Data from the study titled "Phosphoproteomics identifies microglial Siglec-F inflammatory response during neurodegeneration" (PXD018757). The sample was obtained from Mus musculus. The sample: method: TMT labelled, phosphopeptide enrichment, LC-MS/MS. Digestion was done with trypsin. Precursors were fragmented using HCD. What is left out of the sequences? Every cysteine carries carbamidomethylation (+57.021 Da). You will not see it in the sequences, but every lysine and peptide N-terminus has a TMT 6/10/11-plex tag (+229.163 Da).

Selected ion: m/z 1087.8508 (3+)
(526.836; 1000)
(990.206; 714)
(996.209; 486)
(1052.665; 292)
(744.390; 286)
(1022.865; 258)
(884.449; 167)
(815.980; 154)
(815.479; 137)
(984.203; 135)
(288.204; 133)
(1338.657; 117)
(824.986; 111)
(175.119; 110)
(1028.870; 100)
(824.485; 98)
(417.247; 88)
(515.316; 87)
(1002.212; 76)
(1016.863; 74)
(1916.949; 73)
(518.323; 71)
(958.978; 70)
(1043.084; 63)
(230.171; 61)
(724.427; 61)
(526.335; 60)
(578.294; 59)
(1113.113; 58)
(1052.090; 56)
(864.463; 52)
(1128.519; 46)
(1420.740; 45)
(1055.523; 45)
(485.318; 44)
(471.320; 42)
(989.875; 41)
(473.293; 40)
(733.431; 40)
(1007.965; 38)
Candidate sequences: {"ERPKT[+79.9663]PPSNLS[+79.9663]PIEDAS[+79.9663]PTEELR": 0.95}
Modified residues: phosphorylation on T5, phosphorylation on S11 and phosphorylation on S17 | Chemical formula: C125[13C]8H222N33[15N]2O53P3 | Calculated mass: 3260.5174 Da | Cleavages seen: 6 of 22 | Protein: Protein piccolo (Pclo, Q9QYX7) | Position in protein: 1756-1778 | Protein's organism: Mus musculus | Order not shown by the fragments: E1-R2, P3-K4, T5-S17, P18-E20
Annotated peaks: y1 (175.119), y2 (288.204), y3 (417.247), y6 (744.390), b2 (515.316), b4++ (485.318), y8-H3PO4 (884.449), y10-H3PO4 (1128.519), y12-H3PO4 (1338.657), b5-H3PO4 (1052.665), b5-H3PO4++ (526.836), b9-H3PO4++ (724.427), b11-H3PO4++ (864.463), intact tag (230.171)